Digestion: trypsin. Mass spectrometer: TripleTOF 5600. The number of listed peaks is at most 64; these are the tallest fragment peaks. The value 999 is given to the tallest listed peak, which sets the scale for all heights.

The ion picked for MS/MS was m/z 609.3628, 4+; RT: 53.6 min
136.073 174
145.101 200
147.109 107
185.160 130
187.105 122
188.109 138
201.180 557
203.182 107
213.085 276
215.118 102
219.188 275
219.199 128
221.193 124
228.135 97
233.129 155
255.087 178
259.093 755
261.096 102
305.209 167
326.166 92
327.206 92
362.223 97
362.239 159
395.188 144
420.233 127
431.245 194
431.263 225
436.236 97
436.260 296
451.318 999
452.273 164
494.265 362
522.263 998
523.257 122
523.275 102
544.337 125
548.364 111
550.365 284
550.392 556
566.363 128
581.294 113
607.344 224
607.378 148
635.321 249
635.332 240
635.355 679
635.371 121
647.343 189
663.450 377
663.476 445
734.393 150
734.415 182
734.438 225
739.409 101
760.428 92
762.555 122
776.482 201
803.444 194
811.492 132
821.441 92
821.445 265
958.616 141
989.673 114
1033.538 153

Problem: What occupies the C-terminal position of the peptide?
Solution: Lysine, symbol K.

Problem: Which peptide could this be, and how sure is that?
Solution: [+304.2054]-GC[+57.0215]IVSPDLSVLNLVIVK[+304.2054] [99%]

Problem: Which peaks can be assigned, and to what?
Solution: {"y1": 451.318, "b2": 522.263, "b3": 635.355, "y2": 550.392, "y3": 663.476, "a2": 494.265, "b5": 821.445, "a3": 607.344, "b5-H2O": 803.444, "b4": 734.415, "b1": 362.239, "b7": 1033.538, "y4": 762.555, "y6": 989.673, "internal-VLN": 327.206}